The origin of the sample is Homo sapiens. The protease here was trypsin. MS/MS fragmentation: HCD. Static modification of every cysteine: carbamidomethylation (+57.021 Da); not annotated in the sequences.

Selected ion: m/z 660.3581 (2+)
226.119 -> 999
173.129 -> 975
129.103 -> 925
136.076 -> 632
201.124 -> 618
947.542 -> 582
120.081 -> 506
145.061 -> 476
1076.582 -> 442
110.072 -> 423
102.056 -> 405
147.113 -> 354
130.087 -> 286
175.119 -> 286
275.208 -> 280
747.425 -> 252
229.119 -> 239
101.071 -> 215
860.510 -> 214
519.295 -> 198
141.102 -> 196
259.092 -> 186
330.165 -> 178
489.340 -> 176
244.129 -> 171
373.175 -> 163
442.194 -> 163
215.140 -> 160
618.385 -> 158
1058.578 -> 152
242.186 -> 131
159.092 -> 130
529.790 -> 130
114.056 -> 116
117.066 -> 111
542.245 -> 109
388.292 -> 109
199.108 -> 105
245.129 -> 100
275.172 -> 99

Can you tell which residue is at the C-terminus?
The residue is lysine (K).

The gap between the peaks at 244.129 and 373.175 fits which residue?
Subtraction gives 129.046, which matches the residue mass of glutamate (E) (129.043).

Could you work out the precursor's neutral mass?
1318.702 Da, the result of (m/z minus 1.00728) times 2.

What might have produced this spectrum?
(carb)-TVESLEETLKK - very high, 99%

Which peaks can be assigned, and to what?
147.113: y1 +K, 275.208: y2 +K, 388.292: y3 +L, 489.340: y4 +T, 618.385: y5 +E, 747.425: y6 +E, 860.510: y7 +L, 947.542: y8 +S, 1076.582: y9 +E, 145.061: b1 +(carb)-T, 244.129: b2 +V, 373.175: b3 +E, 129.103: y1-H2O, 130.087: y1-NH3, 1058.578: y9-H2O, 529.790: y9-H2O++, 226.119: b2-H2O, 442.194: b4-H2O, 117.066: a1, 173.129: internal SL-CO, 201.124: internal SL, 215.140: internal TL, 229.119: internal VE, 242.186: internal LK, 259.092: internal EE, 330.165: internal ESL, 102.056: imm. E

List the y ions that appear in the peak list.
y1, y2, y3, y4, y5, y6, y7, y8 and y9.

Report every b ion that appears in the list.
b1, b2 and b3.